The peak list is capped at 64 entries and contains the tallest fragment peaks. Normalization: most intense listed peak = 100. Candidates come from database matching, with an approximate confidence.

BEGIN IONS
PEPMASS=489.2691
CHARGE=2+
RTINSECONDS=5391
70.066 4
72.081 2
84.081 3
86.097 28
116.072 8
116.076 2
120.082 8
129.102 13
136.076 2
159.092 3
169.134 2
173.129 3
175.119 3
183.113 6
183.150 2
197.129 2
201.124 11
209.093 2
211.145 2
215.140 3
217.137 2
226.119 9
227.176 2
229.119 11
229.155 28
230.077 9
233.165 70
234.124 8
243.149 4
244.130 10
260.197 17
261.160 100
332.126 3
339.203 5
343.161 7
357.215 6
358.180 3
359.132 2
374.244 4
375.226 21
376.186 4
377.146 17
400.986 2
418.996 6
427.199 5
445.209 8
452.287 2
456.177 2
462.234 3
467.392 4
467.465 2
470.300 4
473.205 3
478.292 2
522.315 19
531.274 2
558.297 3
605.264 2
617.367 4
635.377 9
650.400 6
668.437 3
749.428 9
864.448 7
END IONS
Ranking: {"LDNFLDKL": 0.98}
Calculated monoisotopic mass: 976.5229 Da; Matched intensity: 31%; Bond coverage: 5 of 7; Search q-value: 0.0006; Protein: Elongation factor 2 (Eef2, P58252); Residues: 851-858; Precursor neutral mass: 976.524 Da
Identified fragments: imm K-NH3 = 84.081 | imm L/I = 86.097 | imm F = 120.082 | a2 = 201.124 | b2 = 229.119 | y2 = 260.197 | b3 = 343.161 | y3-H2O = 357.215 | y3 = 375.226 | int FLD = 376.186 | int DNF = 377.146 | y4-H2O = 470.300 | b4-NH3 = 473.205 | y5-H2O = 617.367 | y5 = 635.377 | y6 = 749.428 | y7 = 864.448

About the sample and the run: Origin (species): Mus musculus. The sample was digested using trypsin. MS used: Q Exactive.